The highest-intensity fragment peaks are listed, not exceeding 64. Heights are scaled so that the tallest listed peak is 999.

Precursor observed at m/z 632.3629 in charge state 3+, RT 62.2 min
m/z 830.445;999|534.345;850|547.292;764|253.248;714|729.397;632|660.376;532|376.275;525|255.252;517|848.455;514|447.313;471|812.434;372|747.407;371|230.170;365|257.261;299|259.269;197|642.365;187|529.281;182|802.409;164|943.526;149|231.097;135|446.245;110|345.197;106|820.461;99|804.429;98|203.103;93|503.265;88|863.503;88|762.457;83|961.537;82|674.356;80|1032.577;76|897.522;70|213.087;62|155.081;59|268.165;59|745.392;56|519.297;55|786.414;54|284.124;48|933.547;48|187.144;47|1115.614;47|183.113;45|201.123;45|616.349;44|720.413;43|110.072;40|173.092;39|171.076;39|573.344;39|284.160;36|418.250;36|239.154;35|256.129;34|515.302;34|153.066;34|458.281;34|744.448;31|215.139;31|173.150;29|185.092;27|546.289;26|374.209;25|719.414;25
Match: (tmt)-DTTISTLATEVSAK(tmt)
Confidence in the match: 0.99
Chemical formula: C76[13C]8H145N17[15N]2O29
Error: +0.2 ppm
Cleavages seen: 12 of 13
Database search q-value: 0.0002
Source protein: 26S proteasome non-ATPase regulatory subunit 7 A (KIW84_021159, A0A9D4YBK0)
Location: 189-202
Species: Pisum sativum
Order not shown by the fragments: E10-V11
Identified fragments: 155.081 is internal-AT-H2O, 173.092 is internal-AT, 183.113 is internal-IS-H2O, 185.092 is internal-TT-H2O, 187.144 is internal-TI-CO, 201.123 is internal-IS, 203.103 is internal-TT, 213.087 is internal-TE-H2O, 215.139 is internal-TI, 230.170 is tag ion, 231.097 is internal-TE, 345.197 is b(1), 376.275 is y(1), 418.250 is a(2), 446.245 is b(2), 447.313 is y(2), 519.297 is a(3), 529.281 is b(3)-H2O, 534.345 is y(3), 547.292 is b(3), 642.365 is b(4)-H2O, 660.376 is b(4), 719.414 is a(5), 729.397 is b(5)-H2O, 744.448 is y(5)-H2O, 747.407 is b(5), 762.457 is y(5), 820.461 is a(6), 830.445 is b(6)-H2O, 848.455 is b(6), 863.503 is y(6), 933.547 is a(7), 943.526 is b(7)-H2O, 961.537 is b(7), 1032.577 is b(8), 1115.614 is b(9)-H2O

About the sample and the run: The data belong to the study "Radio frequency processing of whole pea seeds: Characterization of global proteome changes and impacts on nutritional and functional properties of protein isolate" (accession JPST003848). Species: Lathyrus oleraceus subsp. oleraceus. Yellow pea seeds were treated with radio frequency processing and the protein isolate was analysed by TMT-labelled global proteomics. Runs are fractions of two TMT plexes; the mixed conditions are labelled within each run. The sample: material: seed protein isolate. Proteolysis was carried out with trypsin. Measurements were performed with Q Exactive as the instrument.